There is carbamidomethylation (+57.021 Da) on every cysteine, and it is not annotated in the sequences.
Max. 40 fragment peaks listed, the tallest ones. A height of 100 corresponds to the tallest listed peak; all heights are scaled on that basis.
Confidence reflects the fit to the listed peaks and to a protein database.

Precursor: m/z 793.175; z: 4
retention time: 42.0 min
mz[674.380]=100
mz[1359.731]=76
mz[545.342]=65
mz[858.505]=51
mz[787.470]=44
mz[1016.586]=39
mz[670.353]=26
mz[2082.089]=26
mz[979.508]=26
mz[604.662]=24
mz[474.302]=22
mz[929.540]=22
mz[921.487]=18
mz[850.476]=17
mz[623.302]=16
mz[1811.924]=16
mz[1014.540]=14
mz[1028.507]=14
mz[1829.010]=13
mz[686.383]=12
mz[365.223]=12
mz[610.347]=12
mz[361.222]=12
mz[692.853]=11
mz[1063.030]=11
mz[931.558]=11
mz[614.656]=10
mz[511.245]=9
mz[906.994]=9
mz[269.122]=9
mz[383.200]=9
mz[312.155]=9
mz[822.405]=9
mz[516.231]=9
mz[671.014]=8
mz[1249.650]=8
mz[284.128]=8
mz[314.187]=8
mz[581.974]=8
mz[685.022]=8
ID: VDPAPDEILLKPHASGLSANQSAALEALVSR (fairly high, 90%)
Formula: C138H229N39O46
Theoretical neutral mass: 3168.6779 Da
Share of listed intensity explained: 46%
Backbone bonds with an ion: 9 of 30
From protein: Pilus assembly protein CpaD (cpaD, A0A0H3CB87)
Taxon: Caulobacter vibrioides
Precursor neutral mass: 3168.671 Da
Annotation: 361.222 is y3 | 474.302 is y4 | 545.342 is y5 | 674.380 is y6 | 787.470 is y7 | 858.505 is y8 | 929.540 is y9 | 1016.586 is y10 | 312.155 is b3 | 623.302 is internal PAPDEI

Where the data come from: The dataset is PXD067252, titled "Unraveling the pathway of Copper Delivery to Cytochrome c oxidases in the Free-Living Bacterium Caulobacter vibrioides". The biological source of the sample is Caulobacter vibrioides NA1000. Sample conditions: strain: NA1000; material: whole cells. The enzyme used for digestion was trypsin. Mass spectrometer used: timsTOF Pro.